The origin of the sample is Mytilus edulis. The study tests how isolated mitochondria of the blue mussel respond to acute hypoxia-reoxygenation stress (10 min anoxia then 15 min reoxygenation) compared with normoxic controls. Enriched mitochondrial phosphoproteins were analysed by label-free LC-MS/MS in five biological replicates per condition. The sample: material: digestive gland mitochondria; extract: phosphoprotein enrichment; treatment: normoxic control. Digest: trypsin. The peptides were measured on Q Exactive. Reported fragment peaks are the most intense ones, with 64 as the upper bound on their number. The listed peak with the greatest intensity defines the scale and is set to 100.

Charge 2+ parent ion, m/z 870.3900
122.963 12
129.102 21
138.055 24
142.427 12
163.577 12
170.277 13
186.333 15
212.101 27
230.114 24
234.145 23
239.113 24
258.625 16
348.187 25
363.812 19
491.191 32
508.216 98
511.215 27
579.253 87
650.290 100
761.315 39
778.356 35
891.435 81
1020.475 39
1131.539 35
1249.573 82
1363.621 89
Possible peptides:
* ASAM[Oxidation]NTQELQAAC[Carbamidomethyl]NSK (0.99)
Modifications: oxidation on M4 and carbamidomethylation on C13
Formula: C67H114N22O28S2
Precursor mass error: +2.3 ppm
Backbone bonds with an ion: 11 of 15
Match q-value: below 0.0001
From protein: TNFSF10 (MEDL_10422, A0A8S3QM36)
Location: 134-149
Protein's organism: Mytilus edulis
Observed mass: 1738.765 Da
Fragment matches:
129.102  y1-H2O
212.101  b3-H2O
230.114  b3
234.145  y2
348.187  y3
491.191  b5
508.216  y4
579.253  y5
650.290  y6
761.315  y7-NH3
778.356  y7
891.435  y8
1020.475  y9
1249.573  y11
1363.621  y12